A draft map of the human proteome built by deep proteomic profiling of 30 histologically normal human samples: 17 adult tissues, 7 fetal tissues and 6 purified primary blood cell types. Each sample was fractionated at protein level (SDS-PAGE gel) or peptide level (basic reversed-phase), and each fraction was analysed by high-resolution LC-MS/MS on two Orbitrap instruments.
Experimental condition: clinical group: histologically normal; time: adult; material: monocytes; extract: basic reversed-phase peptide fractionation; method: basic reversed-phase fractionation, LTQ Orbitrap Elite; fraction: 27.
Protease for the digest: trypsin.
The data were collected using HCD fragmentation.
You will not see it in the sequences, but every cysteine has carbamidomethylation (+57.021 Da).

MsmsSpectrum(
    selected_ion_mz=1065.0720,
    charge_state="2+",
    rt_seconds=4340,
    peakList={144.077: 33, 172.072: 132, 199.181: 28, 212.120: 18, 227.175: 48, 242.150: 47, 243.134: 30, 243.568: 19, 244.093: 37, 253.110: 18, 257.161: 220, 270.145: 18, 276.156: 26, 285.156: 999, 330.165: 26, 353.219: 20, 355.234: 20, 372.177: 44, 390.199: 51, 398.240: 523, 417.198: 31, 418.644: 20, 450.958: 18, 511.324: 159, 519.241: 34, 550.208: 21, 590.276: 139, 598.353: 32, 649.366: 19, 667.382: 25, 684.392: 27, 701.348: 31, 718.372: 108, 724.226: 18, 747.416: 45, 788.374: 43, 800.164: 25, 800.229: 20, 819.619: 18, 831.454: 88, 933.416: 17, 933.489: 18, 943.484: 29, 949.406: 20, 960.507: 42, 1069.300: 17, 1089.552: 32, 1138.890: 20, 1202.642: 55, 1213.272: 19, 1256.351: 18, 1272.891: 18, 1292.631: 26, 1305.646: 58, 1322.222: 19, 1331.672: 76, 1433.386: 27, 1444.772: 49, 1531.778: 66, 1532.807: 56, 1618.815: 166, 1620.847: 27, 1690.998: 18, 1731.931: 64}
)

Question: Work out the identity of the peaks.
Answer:
a2	144.08
b2	172.07
int(LL-CO)	199.18
int(LL)	227.18
int(IE)	243.13
int(EN)	244.09
a3	257.16
y2	276.16
b3	285.16
int(SIE)	330.17
int(ELE)	372.18
y3	390.20
b4	398.24
int(SSIE)	417.20
b5	511.32
y4	519.24
y5	590.28
b6	598.35
b7-H2O	667.38
y6-NH3	701.35
y6	718.37
y7	831.45
y8-NH3	943.48
y8	960.51
y9	1089.55
y10	1202.64
y11	1331.67
y12	1444.77
y13	1531.78
y14	1618.82

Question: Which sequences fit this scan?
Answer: [Carbamyl]-GALLLSSIELEELKAENEK
Confidence: 99%

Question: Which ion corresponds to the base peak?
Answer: Ion: b3. m/z: 285.156. Corresponds to the first 3 residues (GAL), charge 1+.

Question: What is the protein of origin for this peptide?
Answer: Golgin subfamily B member 1 (GOLGB1, Q14789), residues 485 to 503.

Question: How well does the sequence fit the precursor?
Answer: The error is +1.5 ppm relative to the theoretical m/z of 1065.0704.

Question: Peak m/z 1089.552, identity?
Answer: mz=1089.552; ion=y9; description=the last 9 residues (EELKAENEK), charge 1+